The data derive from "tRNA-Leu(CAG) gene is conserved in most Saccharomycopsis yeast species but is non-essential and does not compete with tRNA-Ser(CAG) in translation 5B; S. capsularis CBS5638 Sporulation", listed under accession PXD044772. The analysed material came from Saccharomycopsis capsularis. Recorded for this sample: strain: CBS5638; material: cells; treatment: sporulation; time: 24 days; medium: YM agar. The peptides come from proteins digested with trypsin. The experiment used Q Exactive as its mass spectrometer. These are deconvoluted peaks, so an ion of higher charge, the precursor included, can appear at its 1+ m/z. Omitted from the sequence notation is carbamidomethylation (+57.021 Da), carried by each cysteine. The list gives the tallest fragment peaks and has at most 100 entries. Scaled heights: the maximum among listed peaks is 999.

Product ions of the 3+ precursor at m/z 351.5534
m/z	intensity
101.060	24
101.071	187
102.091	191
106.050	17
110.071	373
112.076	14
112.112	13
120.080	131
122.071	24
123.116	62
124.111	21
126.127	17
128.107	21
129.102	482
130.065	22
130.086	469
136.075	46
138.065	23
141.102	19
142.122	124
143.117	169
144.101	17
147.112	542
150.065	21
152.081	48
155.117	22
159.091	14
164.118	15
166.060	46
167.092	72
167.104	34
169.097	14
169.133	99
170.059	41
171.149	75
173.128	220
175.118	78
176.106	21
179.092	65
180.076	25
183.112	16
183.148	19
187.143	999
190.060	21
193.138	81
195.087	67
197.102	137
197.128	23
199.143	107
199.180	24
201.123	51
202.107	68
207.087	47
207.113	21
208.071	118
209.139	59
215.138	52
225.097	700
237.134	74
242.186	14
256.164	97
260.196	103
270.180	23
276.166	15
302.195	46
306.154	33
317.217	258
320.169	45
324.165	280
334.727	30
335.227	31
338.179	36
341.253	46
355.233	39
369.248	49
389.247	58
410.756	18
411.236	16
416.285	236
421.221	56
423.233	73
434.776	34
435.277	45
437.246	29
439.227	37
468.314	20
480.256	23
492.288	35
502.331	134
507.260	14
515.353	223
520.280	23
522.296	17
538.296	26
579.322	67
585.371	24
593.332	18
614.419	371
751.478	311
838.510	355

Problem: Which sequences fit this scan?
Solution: TISHVVVGLK - almost certain

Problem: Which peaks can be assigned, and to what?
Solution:
a2+	187.14
internal-SH	225.10
y1+	147.11
y1-H2O+	129.10
y1-NH3+	130.09
imm H	110.07
y6+	614.42
y8+	838.51
y7+	751.48
internal-SHV	324.17
y3+	317.22
y4+	416.29
y5+	515.35
internal-IS-CO	173.13
internal-SH-CO	197.10
internal-VV	199.14
y2+	260.20
internal-VVG	256.16
internal-VV-CO	171.15
internal-HV	237.13
internal-SHVV	423.23
internal-HV-CO	209.14
b4-H2O+	421.22
b2+	215.14
internal-IS	201.12
internal-VVGL	369.25
internal-SH-H2O	207.09
internal-ISH-H2O	320.17
internal-VVVG	355.23
b4+	439.23
internal-ISH	338.18
internal-SHV-H2O	306.15
internal-ISHV	437.25
b5+	538.30
internal-VGL	270.18
b2-H2O+	197.13
y8-H2O++	410.76
internal-IS-H2O	183.11
a4+	411.24
y2-H2O+	242.19

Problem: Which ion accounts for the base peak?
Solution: You are looking at a2+ at m/z 187.143, which corresponds to the first 2 residues (TI), charge 1+, minus CO.

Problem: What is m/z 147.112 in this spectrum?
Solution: It is y1+ at m/z 147.112: the last residue (K), charge 1+.